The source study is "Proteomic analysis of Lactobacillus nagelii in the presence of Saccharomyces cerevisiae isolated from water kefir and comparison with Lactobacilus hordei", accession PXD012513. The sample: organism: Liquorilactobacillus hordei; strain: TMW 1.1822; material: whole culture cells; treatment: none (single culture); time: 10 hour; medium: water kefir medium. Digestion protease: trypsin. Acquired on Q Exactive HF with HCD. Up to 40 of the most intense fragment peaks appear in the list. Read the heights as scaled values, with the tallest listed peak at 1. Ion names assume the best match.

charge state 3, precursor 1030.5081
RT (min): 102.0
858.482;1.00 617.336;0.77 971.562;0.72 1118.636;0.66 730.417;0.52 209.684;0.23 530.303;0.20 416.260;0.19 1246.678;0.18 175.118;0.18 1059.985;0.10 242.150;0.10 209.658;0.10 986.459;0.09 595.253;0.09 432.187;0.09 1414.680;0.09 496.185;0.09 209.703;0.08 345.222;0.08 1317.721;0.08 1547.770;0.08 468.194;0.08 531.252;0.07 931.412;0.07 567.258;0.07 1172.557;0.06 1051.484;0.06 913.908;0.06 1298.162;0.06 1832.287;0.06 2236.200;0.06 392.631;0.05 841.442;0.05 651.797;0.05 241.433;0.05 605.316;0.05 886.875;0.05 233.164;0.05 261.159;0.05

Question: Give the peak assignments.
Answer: 175.118 = y1, 345.222 = y3, 416.260 = y4, 530.303 = y5, 617.336 = y6, 730.417 = y7, 858.482 = y8, 971.562 = y9, 1118.636 = y10, 1246.678 = y11, 1317.721 = y12, 1547.770 = y14, 496.185 = b5, 595.253 = b6, 931.412 = b10, 1172.557 = b12, 1414.680 = b14, 986.459 = b19(2+), 1059.985 = b20(2+), 841.442 = y8-NH3, 432.187 = b5-CH4SO, 531.252 = b6-CH4SO, 913.908 = b18-NH3(2+), 1051.484 = b20-NH3(2+), 567.258 = a6, 233.164 = int. FI-CO, 242.150 = int. LQ, 261.159 = int. FI

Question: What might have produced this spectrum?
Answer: AGM(ox)GYVGAAHLQELQDDAQFIQISNAGLR [confident]

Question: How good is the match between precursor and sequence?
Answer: The calculated m/z equals 1030.5085; accordingly, the error equals -0.4 ppm.

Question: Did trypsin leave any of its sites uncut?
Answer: Zero missed sites.